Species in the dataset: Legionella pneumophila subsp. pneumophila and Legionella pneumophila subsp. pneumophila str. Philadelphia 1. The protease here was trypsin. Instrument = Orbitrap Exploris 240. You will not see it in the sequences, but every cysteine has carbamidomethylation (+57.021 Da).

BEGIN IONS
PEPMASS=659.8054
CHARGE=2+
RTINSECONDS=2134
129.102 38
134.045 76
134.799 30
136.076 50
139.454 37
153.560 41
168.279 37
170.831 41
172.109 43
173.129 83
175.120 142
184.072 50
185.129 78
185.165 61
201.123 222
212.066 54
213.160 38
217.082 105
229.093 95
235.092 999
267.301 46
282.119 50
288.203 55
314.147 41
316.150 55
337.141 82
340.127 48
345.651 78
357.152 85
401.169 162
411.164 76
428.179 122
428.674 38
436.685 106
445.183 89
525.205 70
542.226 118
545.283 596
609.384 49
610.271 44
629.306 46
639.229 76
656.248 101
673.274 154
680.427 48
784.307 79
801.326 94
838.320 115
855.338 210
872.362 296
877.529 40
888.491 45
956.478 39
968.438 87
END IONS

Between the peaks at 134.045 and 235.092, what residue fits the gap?
A gap of 101.047 fits threonine (T), residue mass 101.048.

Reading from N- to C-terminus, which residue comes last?
Aspartate, symbol D.

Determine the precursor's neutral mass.
Neutral mass: 1317.596 Da; formula: (m/z − 1.00728) × 2.

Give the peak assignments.
m/z 134.045: y1 +D
m/z 235.092: y2 +T
m/z 229.093: b2 +NN
m/z 357.152: b3 +Q
m/z 542.226: b5 +AN
m/z 673.274: b6 +M
m/z 801.326: b7 +Q
m/z 872.362: b8 +A
m/z 217.082: y2-H2O
m/z 316.150: y3-H2O
m/z 629.306: y6-NH3
m/z 212.066: b2-NH3
m/z 340.127: b3-NH3
m/z 411.164: b4-NH3
m/z 525.205: b5-NH3
m/z 656.248: b6-NH3
m/z 784.307: b7-NH3
m/z 855.338: b8-NH3
m/z 968.438: b9-NH3
m/z 173.129: int. VT-CO
m/z 185.129: int. AL
m/z 185.165: int. LV-CO
m/z 201.123: int. VT
m/z 213.160: int. LV
m/z 314.147: int. NQA
m/z 445.183: int. QANM

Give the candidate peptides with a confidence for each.
1. NNQANMQALVTD [firm]

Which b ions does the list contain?
b2, b3, b5, b6, b7 and b8.

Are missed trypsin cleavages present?
There are none.

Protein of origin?
Propionyl CoA carboxylase beta subunit (lpg1827, Q5ZUH1, Legionella pneumophila), residues 17 to 28.

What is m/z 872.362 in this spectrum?
What appears at m/z 872.362 is b8, namely the first 8 residues (NNQANMQA), charge 1+.